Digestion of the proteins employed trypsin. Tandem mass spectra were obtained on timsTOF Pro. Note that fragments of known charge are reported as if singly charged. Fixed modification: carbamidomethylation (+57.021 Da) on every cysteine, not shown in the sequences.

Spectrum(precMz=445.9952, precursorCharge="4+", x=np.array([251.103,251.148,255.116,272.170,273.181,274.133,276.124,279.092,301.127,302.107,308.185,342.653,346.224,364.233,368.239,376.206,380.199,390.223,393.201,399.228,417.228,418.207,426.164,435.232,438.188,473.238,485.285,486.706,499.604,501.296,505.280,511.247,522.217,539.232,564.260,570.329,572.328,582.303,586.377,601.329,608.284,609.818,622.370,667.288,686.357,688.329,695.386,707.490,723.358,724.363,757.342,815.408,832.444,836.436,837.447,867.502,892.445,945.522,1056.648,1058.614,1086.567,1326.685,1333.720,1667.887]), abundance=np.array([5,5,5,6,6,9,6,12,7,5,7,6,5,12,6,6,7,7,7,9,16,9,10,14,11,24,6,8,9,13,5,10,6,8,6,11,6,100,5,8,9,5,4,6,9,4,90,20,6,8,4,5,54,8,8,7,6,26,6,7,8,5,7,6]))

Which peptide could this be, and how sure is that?
LATYHHIIHLFYPR
Confidence: confident, 99%

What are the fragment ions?
582.303 = y_4, 695.386 = y_5, 832.444 = y_6, 945.522 = y_7, 435.232 = y_3, 364.233 = HII internal, 438.188 = YHH internal, 418.207 = y_3-17, 399.228 = y_9(3+), 1086.567 = b_9, 837.447 = b_7 iso1, 836.436 = b_7, 539.232 = TYHH internal, 301.127 = YH internal, 1058.614 = y_8, 723.358 = b_6, 272.170 = y_2, 1667.887 = y_13, 251.148 = HI internal, 815.408 = y_6-17

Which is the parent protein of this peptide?
Small ribosomal subunit protein mS39 (Ptcd3, Q14C51), residues 368 to 381.

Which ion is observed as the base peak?
mz=582.303; ion=y_4; description=the last 4 residues (FYPR), charge 1+